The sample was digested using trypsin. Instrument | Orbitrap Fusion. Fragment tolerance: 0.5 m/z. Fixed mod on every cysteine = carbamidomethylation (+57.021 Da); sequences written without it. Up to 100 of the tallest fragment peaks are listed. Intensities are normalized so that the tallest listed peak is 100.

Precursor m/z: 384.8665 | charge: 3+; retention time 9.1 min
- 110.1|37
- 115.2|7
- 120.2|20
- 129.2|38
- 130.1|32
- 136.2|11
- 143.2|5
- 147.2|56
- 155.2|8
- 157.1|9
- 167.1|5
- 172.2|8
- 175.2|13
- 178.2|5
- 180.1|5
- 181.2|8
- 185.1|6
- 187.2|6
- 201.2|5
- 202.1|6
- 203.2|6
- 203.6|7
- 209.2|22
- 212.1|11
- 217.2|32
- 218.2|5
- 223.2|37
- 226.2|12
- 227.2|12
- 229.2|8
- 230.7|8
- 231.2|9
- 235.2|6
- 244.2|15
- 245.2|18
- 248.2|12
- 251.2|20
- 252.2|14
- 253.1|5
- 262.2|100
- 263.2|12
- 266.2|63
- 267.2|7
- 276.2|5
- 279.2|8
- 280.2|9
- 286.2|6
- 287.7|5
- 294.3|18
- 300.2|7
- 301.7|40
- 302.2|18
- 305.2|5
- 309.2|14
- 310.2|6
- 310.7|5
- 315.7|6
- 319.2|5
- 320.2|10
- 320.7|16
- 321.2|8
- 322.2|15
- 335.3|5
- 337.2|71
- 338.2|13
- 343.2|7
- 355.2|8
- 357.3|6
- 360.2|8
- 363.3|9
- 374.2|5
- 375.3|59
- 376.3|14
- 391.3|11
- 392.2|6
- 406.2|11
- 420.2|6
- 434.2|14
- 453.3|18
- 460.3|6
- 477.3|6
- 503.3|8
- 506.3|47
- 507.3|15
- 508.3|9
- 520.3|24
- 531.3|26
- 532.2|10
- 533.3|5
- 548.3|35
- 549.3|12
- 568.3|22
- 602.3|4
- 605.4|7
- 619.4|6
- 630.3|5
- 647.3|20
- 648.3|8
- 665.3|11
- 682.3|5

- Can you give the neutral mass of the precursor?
  1151.578 Da, calculated as (m/z − 1.00728) × 3.

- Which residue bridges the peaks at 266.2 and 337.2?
  A difference of 71.0 is observed; it matches alanine (A), residue mass 71.0.

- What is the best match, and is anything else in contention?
  GAHAPNVMIDK
How sure: near certain, 99%

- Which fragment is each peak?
  110.1: imm(H), 129.2: b2, 147.2: y1, 244.2: y2-H2O, 245.2: y2-NH3, 248.2: b3-H2O, 262.2: y2, 266.2: b3, 309.2: a4, 319.2: b4-H2O, 337.2: b4, 357.3: y3-H2O, 360.2: y6++, 375.3: y3, 376.3: y3 M+1, 434.2: b5, 506.3: y4, 507.3: y4 M+1, 548.3: b6 or y10++, 605.4: y5, 647.3: b7, 648.3: b7 M+1